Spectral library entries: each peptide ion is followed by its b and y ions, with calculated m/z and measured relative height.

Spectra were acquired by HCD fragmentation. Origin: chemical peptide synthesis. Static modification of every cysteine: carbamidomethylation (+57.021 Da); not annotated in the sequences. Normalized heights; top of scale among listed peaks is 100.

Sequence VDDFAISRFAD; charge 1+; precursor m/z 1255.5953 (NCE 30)
330.130 6 b3
548.235 15 b5
595.283 5 y5
661.319 7 b6
904.452 19 b8
926.473 100 y8
1041.500 81 y9
1122.558 14 b10

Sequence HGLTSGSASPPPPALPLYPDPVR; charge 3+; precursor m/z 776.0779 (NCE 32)
175.119 11 y1
195.088 9 b2
292.164 2 y5++
308.172 6 b3
371.240 88 y3
399.691 6 b9++
409.219 6 b4
448.217 7 b10++
478.764 16 y8++
486.267 2 y4
496.251 5 b5
496.743 20 b11++
545.270 5 b12++
553.273 5 b6
583.320 30 y5
593.796 8 b13++
629.315 7 b14++
640.305 12 b7
667.877 46 y12++
685.857 4 b15++
711.342 20 b8
716.403 33 y13++
746.383 22 y6
764.930 45 y14++
798.374 68 b9
859.467 9 y7
895.427 6 b10
956.520 100 y8
992.480 6 b11
1069.604 8 y9
1140.641 7 y10
1237.694 39 y11
1334.747 38 y12
1370.706 11 b15
1431.799 18 y13

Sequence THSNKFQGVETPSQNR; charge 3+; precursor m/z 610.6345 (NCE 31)
175.119 6 y1
239.114 50 b2
289.162 3 y2
301.156 23 y5++
326.146 4 b3
351.680 6 y6++
358.180 2 b6++
417.220 4 y3
422.209 4 b7++
440.189 3 b4
450.720 4 b8++
500.254 8 b9++
504.252 12 y4
558.276 2 y10++
564.775 6 b10++
568.284 4 b5
601.305 100 y5
615.299 4 b11++
695.857 5 y12++
702.353 40 y6
715.352 3 b6
796.395 24 y14++
831.396 56 y7
843.411 4 b7
900.432 4 b8
930.464 8 y8
987.485 33 y9
999.501 4 b9
1115.544 11 y10
1128.543 2 b10
1262.612 7 y11

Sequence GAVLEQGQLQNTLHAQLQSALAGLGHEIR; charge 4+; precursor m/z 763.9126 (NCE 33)
129.066 12 b2
175.119 23 y1
228.134 100 b3
277.656 8 y4++
288.203 21 y2
306.167 10 y5++
341.218 16 b4
391.219 16 y7++
417.246 9 y3
426.738 27 y8++
470.261 18 b5
483.280 19 y9++
518.799 4 y10++
554.305 23 y4
562.315 7 y11++
567.645 8 y16+++
598.320 12 b6
605.339 6 y17+++
611.326 64 y5
677.036 6 y19+++
682.886 7 y13++
719.722 12 y20+++
724.410 18 y6
745.392 14 b14++
757.417 18 y21+++
781.432 88 y7
782.434 49 y15++
819.110 30 y23+++
844.939 9 b16++
850.963 19 y16++
852.469 81 y8
861.797 10 y24+++
879.468 11 b26+++
901.481 12 b17++
904.811 8 y25+++
922.482 8 b27+++
965.553 37 y9
975.528 15 y27+++
1015.051 13 y19++
1036.590 26 y10
1079.080 10 y20++
1123.622 29 y11
1135.622 15 y21++
1136.606 13 b22++
1228.162 8 y23++
1251.680 11 y12

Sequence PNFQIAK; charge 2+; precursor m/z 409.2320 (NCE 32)
147.113 71 y1
212.103 60 b2
218.150 51 y2
331.234 37 y3
359.171 33 b3
459.293 13 y4
487.230 57 b4
600.314 14 b5
606.361 55 y5
720.404 100 y6